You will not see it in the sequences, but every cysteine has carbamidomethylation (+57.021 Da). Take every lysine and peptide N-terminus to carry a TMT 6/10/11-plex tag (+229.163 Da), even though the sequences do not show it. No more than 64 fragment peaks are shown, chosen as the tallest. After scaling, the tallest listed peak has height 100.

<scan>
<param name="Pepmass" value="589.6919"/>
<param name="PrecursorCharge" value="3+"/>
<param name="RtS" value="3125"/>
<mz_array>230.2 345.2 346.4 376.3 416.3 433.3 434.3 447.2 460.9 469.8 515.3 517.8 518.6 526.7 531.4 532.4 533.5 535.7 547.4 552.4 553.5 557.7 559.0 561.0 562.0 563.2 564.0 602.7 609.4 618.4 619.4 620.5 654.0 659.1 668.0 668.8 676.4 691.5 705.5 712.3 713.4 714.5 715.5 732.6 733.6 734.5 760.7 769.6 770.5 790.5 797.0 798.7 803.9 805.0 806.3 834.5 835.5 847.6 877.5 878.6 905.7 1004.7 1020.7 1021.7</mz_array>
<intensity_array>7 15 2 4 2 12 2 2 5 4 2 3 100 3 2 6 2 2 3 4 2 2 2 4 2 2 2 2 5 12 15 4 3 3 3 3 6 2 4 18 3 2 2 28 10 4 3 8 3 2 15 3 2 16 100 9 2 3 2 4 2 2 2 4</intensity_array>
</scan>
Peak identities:
376.3 y1+
433.3 y2+
532.4 y3+
619.4 y4+
732.6 y5+
847.6 y6+
676.4 y8++
712.3 y9++
345.2 b1+
518.6 b5++
618.4 b7++
434.3 y2+ 13C
533.5 y3+ 13C
620.5 y4+ 13C
733.6 y5+ 13C
Best hit: DAFKDLSVGK
ID confidence: 0.99
Molecular formula: C72[13C]12H138N15[15N]3O22
Monoisotopic mass: 1766.0547 Da
Share of listed intensity explained: 46%
Bond coverage: 8 of 9
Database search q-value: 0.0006
Species: Pelagomonas calceolata

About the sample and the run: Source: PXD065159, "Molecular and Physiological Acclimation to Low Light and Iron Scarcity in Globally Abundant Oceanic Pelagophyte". Derived from Pelagomonas calceolata. Sample details: strain: CCMP1756; material: cells; medium: Aquil synthetic seawater; mixed conditions: iron replete, deplete and resupply at high and low light, day and night, plus pooled reference; fraction: 4. The enzyme used for digestion was trypsin. Peptides were fragmented with CID and the spectra were recorded on LTQ Orbitrap Velos. Low-resolution MS/MS; allow 0.5 m/z on fragment masses.